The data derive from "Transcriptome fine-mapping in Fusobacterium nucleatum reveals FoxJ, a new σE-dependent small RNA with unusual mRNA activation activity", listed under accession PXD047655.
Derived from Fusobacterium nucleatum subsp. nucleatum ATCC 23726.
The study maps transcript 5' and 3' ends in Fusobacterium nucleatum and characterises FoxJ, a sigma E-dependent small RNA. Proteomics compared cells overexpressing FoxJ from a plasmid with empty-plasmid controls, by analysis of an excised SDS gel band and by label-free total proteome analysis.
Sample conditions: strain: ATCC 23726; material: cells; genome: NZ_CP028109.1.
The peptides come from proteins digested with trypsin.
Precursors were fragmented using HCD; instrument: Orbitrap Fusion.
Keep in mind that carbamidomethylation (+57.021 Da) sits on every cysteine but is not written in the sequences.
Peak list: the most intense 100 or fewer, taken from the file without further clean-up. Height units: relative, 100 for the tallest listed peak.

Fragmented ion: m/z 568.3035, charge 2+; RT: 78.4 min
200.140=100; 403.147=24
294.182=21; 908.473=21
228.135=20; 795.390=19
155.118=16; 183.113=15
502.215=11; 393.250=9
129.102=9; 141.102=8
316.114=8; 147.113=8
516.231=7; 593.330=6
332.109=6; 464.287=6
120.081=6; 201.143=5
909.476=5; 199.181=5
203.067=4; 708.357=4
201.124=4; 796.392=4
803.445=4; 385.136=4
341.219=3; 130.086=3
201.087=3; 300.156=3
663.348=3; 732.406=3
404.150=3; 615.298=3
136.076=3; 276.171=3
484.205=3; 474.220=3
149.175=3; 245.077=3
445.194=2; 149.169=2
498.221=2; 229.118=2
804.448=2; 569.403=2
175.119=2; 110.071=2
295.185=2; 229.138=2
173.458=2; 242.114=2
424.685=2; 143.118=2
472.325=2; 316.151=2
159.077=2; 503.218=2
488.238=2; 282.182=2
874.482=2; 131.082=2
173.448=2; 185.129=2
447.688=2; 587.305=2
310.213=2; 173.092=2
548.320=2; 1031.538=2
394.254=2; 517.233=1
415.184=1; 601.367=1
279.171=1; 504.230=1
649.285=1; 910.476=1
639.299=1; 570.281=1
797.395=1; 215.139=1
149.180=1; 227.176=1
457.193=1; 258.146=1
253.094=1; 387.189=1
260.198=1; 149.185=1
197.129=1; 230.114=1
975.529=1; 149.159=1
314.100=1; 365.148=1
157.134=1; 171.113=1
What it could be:
#1 NIISDEAVFK 99%
Chemical formula: C51H82N12O17 | Calculated mass: 1134.5921 Da | Protein match: Phosphoenolpyruvate-dependent sugar phosphotransferase system, EIIA 2 (fruA, D5RB98) | Species: Fusobacterium nucleatum | Measured neutral mass: 1134.592 Da
Explained peaks: 120.081 imm(F); 129.102 y1-H2O; 130.086 y1-NH3; 143.118 int AV-CO; 147.113 y1; 171.113 int AV; 173.092 int EA-CO; 183.113 int IS-H2O; 199.181 int II-CO; 200.140 a2; 201.087 int EA; 201.124 int IS; 201.143 a2 iso1; 203.067 int SD; 227.176 int II; 228.135 b2; 229.138 b2 iso1; 245.077 int DE; 276.171 y2-H2O; 294.182 y2; 295.185 y2 iso1; 300.156 int EAV; 314.100 int SDE-H2O; 316.114 int DEA; 316.151 int ISD; 332.109 int SDE; 341.219 b3; 393.250 y3; 394.254 y3 iso1; 403.147 int SDEA; 404.150 int SDEA iso1; 415.184 int DEAV; 445.194 int ISDE; 464.287 y4; 593.330 y5; 708.357 y6; 795.390 y7; 796.392 y7 iso1; 797.395 y7 iso2; 908.473 y8; 909.476 y8 iso1; 910.476 y8 iso2